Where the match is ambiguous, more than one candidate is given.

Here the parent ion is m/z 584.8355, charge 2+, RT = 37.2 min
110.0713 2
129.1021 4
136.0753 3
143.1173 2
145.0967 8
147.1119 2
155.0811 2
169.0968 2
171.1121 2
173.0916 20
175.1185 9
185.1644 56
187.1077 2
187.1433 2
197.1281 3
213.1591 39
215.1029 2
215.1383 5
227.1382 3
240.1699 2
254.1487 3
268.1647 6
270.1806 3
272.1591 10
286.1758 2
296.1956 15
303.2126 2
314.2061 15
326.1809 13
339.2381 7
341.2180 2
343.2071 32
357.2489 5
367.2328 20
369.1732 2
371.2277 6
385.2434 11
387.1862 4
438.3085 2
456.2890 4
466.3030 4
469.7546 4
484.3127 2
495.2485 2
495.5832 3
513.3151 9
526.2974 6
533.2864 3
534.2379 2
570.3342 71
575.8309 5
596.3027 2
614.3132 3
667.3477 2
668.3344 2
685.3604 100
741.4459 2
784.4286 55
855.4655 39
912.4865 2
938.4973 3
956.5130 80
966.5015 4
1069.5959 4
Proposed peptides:
1. VLTAVDGGIPAR: 99%
Modified residues: none; Chemical formula: C51H89N15O16; Calculated monoisotopic mass: 1167.6612 Da; Precursor mass error: -4.0 ppm; Neutral mass: 1167.656 Da; Order taken from the database: P10-A11
Fragment matches:
110.0713 2 unassigned
129.1021 4 unassigned
136.0753 3 unassigned
143.1173 2 internal AV-CO
145.0967 8 internal TA-CO
147.1119 2 unassigned
155.0811 2 internal TA-H2O
169.0968 2 internal PA
171.1121 2 internal AV
173.0916 20 internal TA
175.1185 9 y1
185.1644 56 a2
187.1077 2 internal VD-CO
187.1433 2 internal LT-CO
197.1281 3 internal LT-H2O
213.1591 39 b2
215.1029 2 internal VD
215.1383 5 internal LT
227.1382 3 unassigned
240.1699 2 unassigned
254.1487 3 internal TAV-H2O
268.1647 6 internal GIP
270.1806 3 unassigned
272.1591 10 internal TAV
286.1758 2 internal LTA
296.1956 15 b3-H2O
303.2126 2 unassigned
314.2061 15 b3
326.1809 13 y3-NH3
339.2381 7 unassigned
341.2180 2 unassigned
343.2071 32 y3
357.2489 5 a4
367.2328 20 b4-H2O
369.1732 2 unassigned
371.2277 6 unassigned
385.2434 11 b4
387.1862 4 internal TAVD
438.3085 2 unassigned
456.2890 4 y4
466.3030 4 b5-H2O
469.7546 4 y10-H2O++
484.3127 2 b5
495.2485 2 unassigned
495.5832 3 unassigned
513.3151 9 y5
526.2974 6 y11-H2O++
533.2864 3 unassigned
534.2379 2 unassigned
570.3342 71 y6
575.8309 5 precursor-H2O++
596.3027 2 unassigned
614.3132 3 unassigned
667.3477 2 y7-H2O
668.3344 2 y7-NH3
685.3604 100 y7
741.4459 2 unassigned
784.4286 55 y8
855.4655 39 y9
912.4865 2 unassigned
938.4973 3 y10-H2O
956.5130 80 y10
966.5015 4 unassigned
1069.5959 4 y11

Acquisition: The sample originates from Homo sapiens. Fragmentation | HCD.